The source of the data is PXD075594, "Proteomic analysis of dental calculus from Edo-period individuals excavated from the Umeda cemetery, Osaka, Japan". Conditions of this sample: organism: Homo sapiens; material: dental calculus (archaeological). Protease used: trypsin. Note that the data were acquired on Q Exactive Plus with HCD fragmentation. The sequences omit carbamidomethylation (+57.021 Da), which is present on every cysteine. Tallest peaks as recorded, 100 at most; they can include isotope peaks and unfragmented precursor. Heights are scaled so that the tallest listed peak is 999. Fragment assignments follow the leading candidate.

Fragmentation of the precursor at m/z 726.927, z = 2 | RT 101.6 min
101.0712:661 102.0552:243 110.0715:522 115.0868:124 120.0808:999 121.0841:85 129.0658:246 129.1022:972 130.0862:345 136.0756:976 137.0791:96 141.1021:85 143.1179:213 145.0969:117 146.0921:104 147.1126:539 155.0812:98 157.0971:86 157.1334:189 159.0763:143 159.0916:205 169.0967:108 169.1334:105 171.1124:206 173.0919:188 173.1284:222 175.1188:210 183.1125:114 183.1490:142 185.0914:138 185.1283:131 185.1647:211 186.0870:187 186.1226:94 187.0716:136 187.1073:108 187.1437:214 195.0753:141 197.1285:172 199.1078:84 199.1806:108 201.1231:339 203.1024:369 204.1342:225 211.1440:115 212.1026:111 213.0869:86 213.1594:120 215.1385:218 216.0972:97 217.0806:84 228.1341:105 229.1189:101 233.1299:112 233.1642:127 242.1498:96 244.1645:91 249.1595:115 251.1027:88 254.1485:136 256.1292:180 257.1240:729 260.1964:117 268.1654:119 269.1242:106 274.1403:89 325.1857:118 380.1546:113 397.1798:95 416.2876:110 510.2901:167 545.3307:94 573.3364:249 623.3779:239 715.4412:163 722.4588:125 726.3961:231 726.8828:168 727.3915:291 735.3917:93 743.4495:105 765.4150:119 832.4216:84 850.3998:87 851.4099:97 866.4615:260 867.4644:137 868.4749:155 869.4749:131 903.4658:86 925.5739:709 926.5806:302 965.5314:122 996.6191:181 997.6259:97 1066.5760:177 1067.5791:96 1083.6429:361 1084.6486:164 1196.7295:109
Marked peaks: 147.1126 [y1], 204.1342 [y2], 416.2876 [y4], 545.3307 [y5], 715.4412 [y7], 925.5739 [y9], 996.6191 [y10], 1083.6429 [y11], 1196.7295 [y12], 129.0658 [b2], 257.1240 [b3], 129.1022 [y1-H2O], 130.0862 [y1-NH3], 186.1226 [y2-H2O], 187.1073 [y2-NH3], 101.0712 [a2], 256.1292 [int. SAP], 268.1654 [int. PIG], 510.2901 [int. PIGLE], 623.3779 [int. PIGLEL], 102.0552 [E immonium], 926.5806 [y9 iso1], 997.6259 [y10 iso1], 1084.6486 [y11 iso1]
Proposed peptides:
  AGQLSAPIGLELVGK, 99%
PTMs: none
Formula: C65H113N17O20
Share of listed intensity explained: 36%
Bonds covered: 10 of 14
Neutral mass: 1451.839 Da